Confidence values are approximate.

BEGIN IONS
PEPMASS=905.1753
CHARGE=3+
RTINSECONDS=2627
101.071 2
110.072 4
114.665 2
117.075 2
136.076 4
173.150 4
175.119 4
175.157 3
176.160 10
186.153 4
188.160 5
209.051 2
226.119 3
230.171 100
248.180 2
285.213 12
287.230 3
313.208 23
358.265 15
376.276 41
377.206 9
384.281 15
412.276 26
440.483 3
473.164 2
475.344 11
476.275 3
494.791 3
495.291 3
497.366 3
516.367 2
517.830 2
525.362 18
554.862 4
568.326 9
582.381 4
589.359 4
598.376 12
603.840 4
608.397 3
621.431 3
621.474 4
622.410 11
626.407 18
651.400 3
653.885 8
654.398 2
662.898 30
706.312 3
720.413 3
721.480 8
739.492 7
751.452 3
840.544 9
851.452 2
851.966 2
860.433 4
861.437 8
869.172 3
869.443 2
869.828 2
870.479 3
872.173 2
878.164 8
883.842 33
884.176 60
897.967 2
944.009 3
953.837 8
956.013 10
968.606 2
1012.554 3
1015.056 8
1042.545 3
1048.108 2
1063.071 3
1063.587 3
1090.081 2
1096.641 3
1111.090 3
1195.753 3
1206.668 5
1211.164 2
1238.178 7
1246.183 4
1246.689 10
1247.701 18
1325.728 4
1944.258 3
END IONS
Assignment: (tmt)-M(ox)VLTLTQQNDESK(tmt)EFVK(tmt), probability 99%
Mods: a TMT 6/10/11-plex tag on the N-terminus, oxidation on M1, a TMT 6/10/11-plex tag on K13 and a TMT 6/10/11-plex tag on K17; Formula: C111[13C]12H204N25[15N]3O37S; Calculated mass: 2712.4977 Da; Matched intensity: 60%; Backbone bonds with an ion: 13 of 16; Protein: Pericentriolar material 1 protein (Pcm1, Q9R0L6); Species: Mus musculus; Measured neutral mass: 2712.504 Da
Marked peaks:
whole tag	230.171
precursor-CH4SO(3+) M+1	884.176
y1	376.276
precursor-CH4SO(3+)	883.842
y7(2+)	662.898
b2-CH4SO	412.276
b4-CH4SO	626.407
b3-CH4SO	525.362
y1-H2O	358.265
y6(2+)	598.376
y3	622.410
y2	475.344
y12(2+)	956.013
b1	377.206
b6-CH4SO	840.544
b5-CH4SO	739.492
y5(2+)	554.862
b3	589.359
b10-CH4SO	1325.728
y13(2+)	1012.554
b2	476.275
b15-H2O(2+)	1111.090
y8(2+)	720.413
y4	751.452
y6	1195.753
imm Q	101.071

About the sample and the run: The sample originates from Mus musculus. Digestion enzyme: trypsin. The spectra come from Q Exactive, and fragmentation was by HCD.